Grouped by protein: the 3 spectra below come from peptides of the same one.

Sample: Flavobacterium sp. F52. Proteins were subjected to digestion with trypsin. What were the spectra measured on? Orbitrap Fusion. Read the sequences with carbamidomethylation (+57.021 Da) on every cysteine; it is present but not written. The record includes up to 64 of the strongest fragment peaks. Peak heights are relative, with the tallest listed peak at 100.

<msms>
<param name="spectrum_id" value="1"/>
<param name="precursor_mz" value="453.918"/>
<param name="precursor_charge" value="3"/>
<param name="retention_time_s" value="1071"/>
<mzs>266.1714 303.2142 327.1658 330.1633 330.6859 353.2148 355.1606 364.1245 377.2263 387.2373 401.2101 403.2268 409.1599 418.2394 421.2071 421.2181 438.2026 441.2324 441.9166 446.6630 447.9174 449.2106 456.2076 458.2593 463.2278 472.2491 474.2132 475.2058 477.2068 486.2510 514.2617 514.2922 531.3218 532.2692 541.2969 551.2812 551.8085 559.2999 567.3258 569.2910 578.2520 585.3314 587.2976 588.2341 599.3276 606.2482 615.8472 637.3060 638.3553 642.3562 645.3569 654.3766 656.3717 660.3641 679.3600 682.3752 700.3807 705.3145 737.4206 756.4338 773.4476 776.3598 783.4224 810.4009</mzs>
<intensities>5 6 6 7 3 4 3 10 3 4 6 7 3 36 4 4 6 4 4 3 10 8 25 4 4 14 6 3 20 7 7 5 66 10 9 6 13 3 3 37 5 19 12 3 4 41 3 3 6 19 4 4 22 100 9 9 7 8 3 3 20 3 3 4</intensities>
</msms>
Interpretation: EKSELLEIDRK
P(correct): 99%
What each peak is:
y4^2: 266.1714
y2: 303.2142
b3-18: 327.1658
SEL internal: 330.1633
y5^2: 330.6859
y3-17: 401.2101
y3: 418.2394
prec-18^3: 447.9174
b4-18: 456.2076
KSEL internal: 458.2593
b4: 474.2132
EIDR internal: 514.2617
y4-17: 514.2922
y4: 531.3218
y9^2: 551.8085
b5-18: 569.2910
b5: 587.2976
y10^2: 615.8472
y5-18: 642.3562
y5: 660.3641
b6-18: 682.3752
b6: 700.3807
y6-17: 756.4338
y6: 773.4476

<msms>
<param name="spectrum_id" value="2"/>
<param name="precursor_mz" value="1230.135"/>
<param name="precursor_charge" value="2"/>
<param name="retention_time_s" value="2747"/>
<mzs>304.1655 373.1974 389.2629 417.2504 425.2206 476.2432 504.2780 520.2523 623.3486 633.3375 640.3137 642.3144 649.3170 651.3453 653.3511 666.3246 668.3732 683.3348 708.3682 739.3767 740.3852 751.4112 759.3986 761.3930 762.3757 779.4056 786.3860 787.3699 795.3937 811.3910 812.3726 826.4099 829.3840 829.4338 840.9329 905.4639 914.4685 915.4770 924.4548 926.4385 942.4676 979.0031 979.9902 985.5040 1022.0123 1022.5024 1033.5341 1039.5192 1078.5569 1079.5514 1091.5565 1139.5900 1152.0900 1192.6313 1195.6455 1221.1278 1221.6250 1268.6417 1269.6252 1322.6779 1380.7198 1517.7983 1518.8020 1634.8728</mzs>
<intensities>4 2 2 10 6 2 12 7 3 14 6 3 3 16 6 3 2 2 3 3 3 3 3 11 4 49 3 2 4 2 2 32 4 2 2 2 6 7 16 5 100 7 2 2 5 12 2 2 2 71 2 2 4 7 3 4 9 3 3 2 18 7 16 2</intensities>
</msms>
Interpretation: GVFLSFQYPVEIPGVSVTNFMK
P(correct): 99%
What each peak is:
b3: 304.1655
b4: 417.2504
y3: 425.2206
b5: 504.2780
a6: 623.3486
b6-18: 633.3375
y5: 640.3137
b6: 651.3453
y6: 739.3767
a7: 751.4112
y14^2: 759.3986
b7-18: 761.3930
b7-17: 762.3757
b7: 779.4056
y7: 826.4099
y15^2: 840.9329
a8: 914.4685
b8-18: 924.4548
b8: 942.4676
y18^2: 1022.0123
b9-17: 1022.5024
b9: 1039.5192
y19^2: 1078.5569
y10: 1079.5514
y20^2: 1152.0900
y11: 1192.6313
prec-18^2: 1221.1278
prec-17^2: 1221.6250
b12: 1380.7198
y14: 1517.7983

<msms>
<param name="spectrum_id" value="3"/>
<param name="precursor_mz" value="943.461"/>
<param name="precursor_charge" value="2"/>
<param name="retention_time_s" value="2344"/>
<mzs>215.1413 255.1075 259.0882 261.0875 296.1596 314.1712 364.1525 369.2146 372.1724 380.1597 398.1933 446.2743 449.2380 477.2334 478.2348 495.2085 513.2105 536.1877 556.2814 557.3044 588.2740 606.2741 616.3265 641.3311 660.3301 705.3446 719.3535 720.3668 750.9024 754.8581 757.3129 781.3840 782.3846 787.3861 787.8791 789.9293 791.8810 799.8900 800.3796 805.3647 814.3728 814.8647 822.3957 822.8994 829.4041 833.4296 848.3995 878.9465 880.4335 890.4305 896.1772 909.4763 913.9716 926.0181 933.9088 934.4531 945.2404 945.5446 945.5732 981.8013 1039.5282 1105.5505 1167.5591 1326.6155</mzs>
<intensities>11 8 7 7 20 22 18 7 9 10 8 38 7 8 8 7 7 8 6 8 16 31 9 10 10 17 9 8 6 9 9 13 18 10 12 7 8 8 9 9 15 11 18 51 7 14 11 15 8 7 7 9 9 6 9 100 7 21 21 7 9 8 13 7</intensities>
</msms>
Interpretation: ELAYELEEKGYDWIK
P(correct): 99%
What each peak is:
a2: 215.1413
b3-18: 296.1596
b3: 314.1712
ELE internal: 372.1724
y3: 446.2743
a4: 449.2380
b4: 477.2334
b5-18: 588.2740
b5: 606.2741
y11^2: 705.3446
b6: 719.3535
y6: 781.3840
b13-17^2: 805.3647
y13^2: 822.3957
b7: 848.3995
y14^2: 878.9465
y7: 909.4763
prec-18^2: 934.4531
b9: 1105.5505
y9: 1167.5591

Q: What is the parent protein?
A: ATP-dependent transporter SufC (sufC, A0A1G5BKR8, Flavobacterium anhuiense).

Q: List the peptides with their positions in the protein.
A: GVFLSFQYPVEIPGVSVTNFMK (79-100), EKSELLEIDRK (126-136), ELAYELEEKGYDWIK (231-245).

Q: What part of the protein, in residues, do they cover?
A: Together they cover 48 out of 248 residues (19%).